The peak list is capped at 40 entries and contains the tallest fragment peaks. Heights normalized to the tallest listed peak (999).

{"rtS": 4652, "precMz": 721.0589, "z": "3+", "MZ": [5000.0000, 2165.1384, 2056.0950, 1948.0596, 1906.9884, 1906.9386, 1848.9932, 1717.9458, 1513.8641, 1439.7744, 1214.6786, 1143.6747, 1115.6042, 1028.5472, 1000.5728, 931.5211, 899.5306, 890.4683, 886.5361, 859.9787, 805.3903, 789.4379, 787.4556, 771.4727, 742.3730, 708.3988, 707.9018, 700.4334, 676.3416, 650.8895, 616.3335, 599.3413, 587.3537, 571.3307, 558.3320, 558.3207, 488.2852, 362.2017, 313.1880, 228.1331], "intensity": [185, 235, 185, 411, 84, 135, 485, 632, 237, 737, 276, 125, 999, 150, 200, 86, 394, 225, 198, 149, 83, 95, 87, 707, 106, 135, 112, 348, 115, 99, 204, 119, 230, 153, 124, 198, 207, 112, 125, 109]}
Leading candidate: NVVMGFVDGVTGVVTKPVSGAK (prob. 0.90)
Modifications: none
Elemental formula: C96H161N25O29S
Calculated monoisotopic mass: 2160.1613 Da
Intensity explained: 30%
Neutral mass: 2160.155 Da
Order not shown by the fragments: N1-V2, G5-F6, D8-V10, T11-V13, T15-K16, P17-V18, S19-K22
Fragment matches:
1717.9458,y18
1848.9932,y19
1948.0596,y20
1513.8641,y16
558.3207,y6
886.5361,y9
708.3988,y15 2+ isotope
1143.6747,y12
313.1880,b3
362.2017,y4
707.9018,y15 2+
787.4556,y8

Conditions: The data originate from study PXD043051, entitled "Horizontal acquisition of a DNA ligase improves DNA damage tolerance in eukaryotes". This sample is of Adineta vaga origin. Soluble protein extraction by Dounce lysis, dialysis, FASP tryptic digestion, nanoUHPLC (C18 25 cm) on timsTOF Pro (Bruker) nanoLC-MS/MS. Experimental condition: material: whole animal soluble protein extract. Enzyme: trypsin. MS/MS acquired on timsTOF Pro.